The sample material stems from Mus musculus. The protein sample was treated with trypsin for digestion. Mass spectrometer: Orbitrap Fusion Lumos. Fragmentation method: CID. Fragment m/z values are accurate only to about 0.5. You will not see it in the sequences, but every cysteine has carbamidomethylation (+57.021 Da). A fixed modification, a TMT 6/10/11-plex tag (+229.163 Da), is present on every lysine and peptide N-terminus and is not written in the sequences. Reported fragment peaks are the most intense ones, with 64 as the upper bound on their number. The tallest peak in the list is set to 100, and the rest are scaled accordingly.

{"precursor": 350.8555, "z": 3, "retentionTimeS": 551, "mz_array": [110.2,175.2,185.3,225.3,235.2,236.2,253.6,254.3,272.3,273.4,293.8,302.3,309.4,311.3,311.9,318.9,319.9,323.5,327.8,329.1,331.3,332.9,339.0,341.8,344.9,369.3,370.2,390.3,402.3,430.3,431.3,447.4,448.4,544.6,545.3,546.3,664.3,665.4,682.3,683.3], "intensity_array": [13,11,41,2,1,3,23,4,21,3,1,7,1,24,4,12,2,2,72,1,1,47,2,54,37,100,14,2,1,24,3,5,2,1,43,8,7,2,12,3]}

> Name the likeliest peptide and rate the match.
AEDHPPR [0.99]

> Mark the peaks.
{"y3+": 369.3, "b4++": 341.8, "b4-H2O++": 332.9, "b3+": 545.3, "y3++": 185.3, "precursor-H2O+++": 344.9, "b2+": 430.3, "y5++": 311.3, "y4++": 253.6, "y2+": 272.3, "y3+ iso1": 370.2, "imm(H)": 110.2, "b4+": 682.3, "y1+": 175.2, "b3+ iso1": 546.3, "b4-H2O+": 664.3, "y5-H2O++": 302.3, "b2+ iso1": 431.3, "b4+ iso1": 683.3, "b4-H2O+ iso1": 665.4}

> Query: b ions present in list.
b2, b3 and b4.

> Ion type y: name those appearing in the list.
y1, y2, y3, y4 and y5.

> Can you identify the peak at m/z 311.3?
The ion y5++ accounts for m/z 311.3: the last 5 residues (DHPPR), charge 2+.